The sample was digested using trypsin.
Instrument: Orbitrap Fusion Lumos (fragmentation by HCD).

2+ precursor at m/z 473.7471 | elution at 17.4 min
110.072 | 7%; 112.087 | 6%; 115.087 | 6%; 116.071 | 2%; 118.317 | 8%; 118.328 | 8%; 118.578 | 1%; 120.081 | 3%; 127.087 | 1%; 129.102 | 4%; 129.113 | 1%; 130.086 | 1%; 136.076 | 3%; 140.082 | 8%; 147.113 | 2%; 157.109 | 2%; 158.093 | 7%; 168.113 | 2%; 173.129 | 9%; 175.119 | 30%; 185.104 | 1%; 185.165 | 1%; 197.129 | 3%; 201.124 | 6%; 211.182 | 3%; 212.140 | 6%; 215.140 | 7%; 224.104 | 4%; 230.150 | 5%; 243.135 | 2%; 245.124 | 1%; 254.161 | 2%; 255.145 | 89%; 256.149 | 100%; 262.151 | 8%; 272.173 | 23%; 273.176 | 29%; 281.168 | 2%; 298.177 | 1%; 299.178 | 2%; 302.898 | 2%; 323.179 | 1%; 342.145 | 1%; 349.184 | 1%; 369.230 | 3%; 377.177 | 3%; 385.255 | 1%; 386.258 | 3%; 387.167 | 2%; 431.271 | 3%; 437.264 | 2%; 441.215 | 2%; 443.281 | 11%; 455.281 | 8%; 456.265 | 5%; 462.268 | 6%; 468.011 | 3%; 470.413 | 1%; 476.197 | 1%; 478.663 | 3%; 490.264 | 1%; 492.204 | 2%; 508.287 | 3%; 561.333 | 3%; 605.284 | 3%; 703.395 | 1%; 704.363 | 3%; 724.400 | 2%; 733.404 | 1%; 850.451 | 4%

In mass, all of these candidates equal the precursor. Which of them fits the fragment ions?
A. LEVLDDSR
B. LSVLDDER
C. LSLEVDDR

A

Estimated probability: 0.99
Fragment assignments: y1 +R 175.119 | y2 +S 262.151 | y3 +D 377.177 | y4 +D 492.204 | y5 +L 605.284 | y6 +V 704.363 | b2 +LE 243.135 | b4 +VL 455.281 | y1-H2O 157.109 | y1-NH3 158.093 | y2-NH3 245.124 | a2 215.140 | Imm-R-NH3 112.087 | Imm-R 129.113